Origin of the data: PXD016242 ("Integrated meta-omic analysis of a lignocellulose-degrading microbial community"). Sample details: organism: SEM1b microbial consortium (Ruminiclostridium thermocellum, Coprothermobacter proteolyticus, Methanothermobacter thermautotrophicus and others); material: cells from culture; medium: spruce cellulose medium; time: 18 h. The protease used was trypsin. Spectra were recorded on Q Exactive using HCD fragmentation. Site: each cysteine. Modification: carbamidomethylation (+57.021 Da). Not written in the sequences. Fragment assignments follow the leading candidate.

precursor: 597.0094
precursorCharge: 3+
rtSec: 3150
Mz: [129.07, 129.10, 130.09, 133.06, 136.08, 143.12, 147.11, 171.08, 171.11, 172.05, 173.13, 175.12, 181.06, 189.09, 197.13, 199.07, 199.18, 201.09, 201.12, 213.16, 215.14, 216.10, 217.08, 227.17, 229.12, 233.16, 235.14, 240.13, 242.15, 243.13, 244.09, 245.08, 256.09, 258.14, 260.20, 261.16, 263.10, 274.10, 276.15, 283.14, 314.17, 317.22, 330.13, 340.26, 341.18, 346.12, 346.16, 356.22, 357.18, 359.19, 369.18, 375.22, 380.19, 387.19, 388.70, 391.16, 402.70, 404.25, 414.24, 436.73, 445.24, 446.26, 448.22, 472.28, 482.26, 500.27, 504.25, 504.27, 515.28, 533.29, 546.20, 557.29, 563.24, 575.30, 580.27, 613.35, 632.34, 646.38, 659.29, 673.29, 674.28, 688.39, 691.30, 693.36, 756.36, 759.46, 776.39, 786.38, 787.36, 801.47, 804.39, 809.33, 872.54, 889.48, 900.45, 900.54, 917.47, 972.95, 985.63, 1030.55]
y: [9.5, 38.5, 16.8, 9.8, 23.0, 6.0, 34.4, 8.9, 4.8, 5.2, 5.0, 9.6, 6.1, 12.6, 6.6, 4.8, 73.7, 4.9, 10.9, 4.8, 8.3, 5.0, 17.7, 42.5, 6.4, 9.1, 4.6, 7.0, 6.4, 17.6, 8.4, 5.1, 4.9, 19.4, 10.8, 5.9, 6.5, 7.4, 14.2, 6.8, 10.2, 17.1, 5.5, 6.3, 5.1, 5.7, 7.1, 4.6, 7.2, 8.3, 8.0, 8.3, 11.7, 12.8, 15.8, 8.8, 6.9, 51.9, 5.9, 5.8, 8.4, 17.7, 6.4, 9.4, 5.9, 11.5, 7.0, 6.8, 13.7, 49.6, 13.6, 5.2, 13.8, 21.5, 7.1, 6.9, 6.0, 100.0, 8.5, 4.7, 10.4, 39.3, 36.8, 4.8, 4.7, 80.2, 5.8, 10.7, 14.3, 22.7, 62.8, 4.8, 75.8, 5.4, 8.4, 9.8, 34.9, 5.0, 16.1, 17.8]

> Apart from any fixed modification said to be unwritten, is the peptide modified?
No, none.

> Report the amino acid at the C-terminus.
K (lysine).

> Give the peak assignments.
y1 147.11
y2 260.20
y3 317.22
y4 404.25
y5 533.29
y6 646.38
y7 759.46
y8 872.54
y9 985.63
b4 448.22
b5 563.24
b6 691.30
b6^2+ 346.16
b7 804.39
b7^2+ 402.70
b8 917.47
b9 1030.55
y1-18 129.10
y1-17 130.09
y5-18 515.28
y5-18^2+ 258.14
b3-18 283.14
b4-17^2+ 216.10
b6-18 673.29
b6-17 674.28
b7-18 786.38
b7-17 787.36
b8-17 900.45
a7 776.39
a8 889.48
int(GI-28) 143.12
int(GI) 171.11
int(ES-28) 189.09
int(ES-18) 199.07
int(LL-28) 199.18
int(IE-28) 215.14
int(ES) 217.08
int(LL) 227.17
int(QL) 242.15
int(IE) 243.13
int(DQ) 244.09
int(ESG-18) 256.09
int(FD) 263.10
int(ESG) 274.10
int(LLL) 340.26
int(LIE) 356.22
int(DQL) 357.18
int(IESG) 387.19
int(FDQ) 391.16
int(FDQL) 504.25

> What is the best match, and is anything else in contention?
GDKFDQLLLLIESGIK
Certainty: 99%

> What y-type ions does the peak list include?
y1, y2, y3, y4, y5, y6, y7, y8 and y9.

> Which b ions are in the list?
b4, b5, b6, b7, b8 and b9.

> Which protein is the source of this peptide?
Stage 0 sporulation protein A homolog (Cthe_0725, A3DDD1, Acetivibrio thermocellus), residues 114 to 129.